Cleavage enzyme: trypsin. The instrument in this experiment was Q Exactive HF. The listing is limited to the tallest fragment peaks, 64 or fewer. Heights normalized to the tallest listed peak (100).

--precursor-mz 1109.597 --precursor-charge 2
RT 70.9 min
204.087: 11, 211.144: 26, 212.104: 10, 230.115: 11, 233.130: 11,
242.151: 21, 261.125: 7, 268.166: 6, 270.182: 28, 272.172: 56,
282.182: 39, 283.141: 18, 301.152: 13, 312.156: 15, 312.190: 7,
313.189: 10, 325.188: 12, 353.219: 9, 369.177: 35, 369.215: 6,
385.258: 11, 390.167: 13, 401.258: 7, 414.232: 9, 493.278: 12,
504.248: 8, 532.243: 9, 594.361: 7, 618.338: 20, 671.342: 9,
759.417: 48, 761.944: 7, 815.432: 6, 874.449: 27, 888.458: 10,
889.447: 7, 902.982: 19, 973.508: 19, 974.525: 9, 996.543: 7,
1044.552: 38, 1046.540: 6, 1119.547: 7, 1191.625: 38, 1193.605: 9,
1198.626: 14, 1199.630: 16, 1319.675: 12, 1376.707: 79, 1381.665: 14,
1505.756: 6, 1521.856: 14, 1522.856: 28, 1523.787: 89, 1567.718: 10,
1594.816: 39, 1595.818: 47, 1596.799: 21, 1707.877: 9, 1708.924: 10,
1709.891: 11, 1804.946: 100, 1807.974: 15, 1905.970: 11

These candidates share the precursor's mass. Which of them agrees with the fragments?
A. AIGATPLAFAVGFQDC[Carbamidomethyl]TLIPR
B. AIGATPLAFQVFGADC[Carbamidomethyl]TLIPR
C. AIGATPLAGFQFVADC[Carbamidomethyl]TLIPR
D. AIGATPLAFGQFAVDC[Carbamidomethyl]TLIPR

It's D: AIGATPLAFGQFAVDC[Carbamidomethyl]TLIPR. In terms of matched b and y ions, the counts are 14 for A, 14 for B, 16 for C and 18 for D.

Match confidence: 0.99
Peaks accounted for:
ion	m/z
y(2)	272.172
y(3)	385.258
y(6)	759.417
y(7)	874.449
y(8)	973.508
y(9)	1044.552
y(10)	1191.625
y(11)	1319.675
y(12)	1376.707
y(13)	1523.787
y(14)	1594.816
y(15)	1707.877
y(16)	1804.946
y(16)++	902.982
y(17)	1905.970
b(3)	242.151
b(4)	313.189
b(5)	414.232
y(13)-H2O	1505.756
b(6)-H2O	493.278
internal PL	211.144
internal GAT-H2O	212.104
internal GAT	230.115
internal PLA	282.182
internal TPL	312.190
y(14) iso1	1595.818